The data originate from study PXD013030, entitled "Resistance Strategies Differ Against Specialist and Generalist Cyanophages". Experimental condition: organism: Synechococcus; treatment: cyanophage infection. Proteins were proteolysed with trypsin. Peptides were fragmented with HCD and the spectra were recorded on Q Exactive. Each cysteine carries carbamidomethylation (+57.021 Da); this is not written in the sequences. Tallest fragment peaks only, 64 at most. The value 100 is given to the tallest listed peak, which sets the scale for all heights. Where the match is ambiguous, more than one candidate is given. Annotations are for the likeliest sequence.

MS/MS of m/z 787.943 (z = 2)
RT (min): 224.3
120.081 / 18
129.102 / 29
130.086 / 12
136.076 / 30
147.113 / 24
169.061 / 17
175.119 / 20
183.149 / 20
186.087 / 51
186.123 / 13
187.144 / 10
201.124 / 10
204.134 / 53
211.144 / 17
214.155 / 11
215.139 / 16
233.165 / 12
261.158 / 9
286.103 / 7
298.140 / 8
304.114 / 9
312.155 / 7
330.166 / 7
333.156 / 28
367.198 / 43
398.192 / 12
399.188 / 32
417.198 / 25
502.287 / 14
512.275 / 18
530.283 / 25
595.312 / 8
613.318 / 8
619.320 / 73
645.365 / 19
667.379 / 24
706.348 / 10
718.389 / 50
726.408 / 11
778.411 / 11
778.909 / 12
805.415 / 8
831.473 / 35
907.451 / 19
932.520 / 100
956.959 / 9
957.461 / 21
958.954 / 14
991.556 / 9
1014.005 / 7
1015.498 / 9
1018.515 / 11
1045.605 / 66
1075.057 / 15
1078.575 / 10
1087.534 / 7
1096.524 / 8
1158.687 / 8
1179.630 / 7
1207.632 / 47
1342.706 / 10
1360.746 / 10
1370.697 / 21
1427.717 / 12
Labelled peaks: y1 +R 175.119, y5 619.320, y6 +V 718.389, y7 +L 831.473, y8 +T 932.520, y9 +I 1045.605, y10 +L 1158.687, y12 +DS 1360.746, b2 +IT 215.139, b3 +D 330.166, b4 +S 417.198, b5 +L 530.283, b3-18 312.155, b4-18 399.188, b5-18 512.275, b7-18 726.408, a2 187.144, a5 502.287, int(SL) 201.124, int(TDS-18) 286.103, int(PEA) 298.140, int(TDS) 304.114, imm(F) 120.081
Rank 1: ITDSLITLVPEAFR
Match confidence: 99%
Alternative assignments: none
Modified residues: none
Matched intensity: 45%
Bonds covered: 9 of 13
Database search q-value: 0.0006
Precursor neutral mass: 1573.871 Da
Peptide ends: one end was not made by the enzyme